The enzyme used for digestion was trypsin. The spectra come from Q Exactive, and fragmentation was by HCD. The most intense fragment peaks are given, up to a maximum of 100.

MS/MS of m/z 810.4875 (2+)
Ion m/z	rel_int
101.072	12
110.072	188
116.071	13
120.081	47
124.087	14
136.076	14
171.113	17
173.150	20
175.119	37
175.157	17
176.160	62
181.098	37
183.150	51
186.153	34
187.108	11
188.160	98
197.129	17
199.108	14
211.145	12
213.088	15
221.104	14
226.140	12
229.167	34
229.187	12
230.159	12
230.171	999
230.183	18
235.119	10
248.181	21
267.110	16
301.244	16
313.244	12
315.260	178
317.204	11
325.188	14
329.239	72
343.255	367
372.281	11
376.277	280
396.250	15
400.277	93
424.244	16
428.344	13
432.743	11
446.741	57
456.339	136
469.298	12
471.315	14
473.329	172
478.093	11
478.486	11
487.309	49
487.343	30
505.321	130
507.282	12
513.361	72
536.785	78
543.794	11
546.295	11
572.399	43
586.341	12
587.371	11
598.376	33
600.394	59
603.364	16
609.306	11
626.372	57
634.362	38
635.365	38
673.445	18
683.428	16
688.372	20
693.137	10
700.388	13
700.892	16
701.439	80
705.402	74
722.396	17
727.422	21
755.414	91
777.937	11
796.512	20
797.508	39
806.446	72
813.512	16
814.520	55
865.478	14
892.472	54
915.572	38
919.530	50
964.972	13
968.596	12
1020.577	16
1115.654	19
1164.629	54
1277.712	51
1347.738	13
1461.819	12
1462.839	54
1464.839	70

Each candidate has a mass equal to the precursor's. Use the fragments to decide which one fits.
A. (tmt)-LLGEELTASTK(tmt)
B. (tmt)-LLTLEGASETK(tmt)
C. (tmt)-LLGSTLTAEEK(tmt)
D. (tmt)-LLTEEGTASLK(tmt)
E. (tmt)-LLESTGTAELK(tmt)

Option C: (tmt)-LLGSTLTAEEK(tmt). Matching the b and y ions to the spectrum gives 6 for A, 5 for B, 17 for C, 5 for D and 5 for E.

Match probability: 0.99
Peaks accounted for: 376.277: y1, 505.321: y2, 634.362: y3, 705.402: y4, 806.446: y5, 919.530: y6, 1020.577: y7, 1164.629: y9, 1277.712: y10, 343.255: b1, 456.339: b2, 513.361: b3, 600.394: b4, 701.439: b5, 814.520: b6, 915.572: b7, 1115.654: b9, 487.309: y2-H2O, 688.372: y4-NH3, 683.428: b5-H2O, 796.512: b6-H2O, 968.596: b8-H2O, 315.260: a1, 428.344: a2, 572.399: a4, 673.445: a5, 230.171: tag ion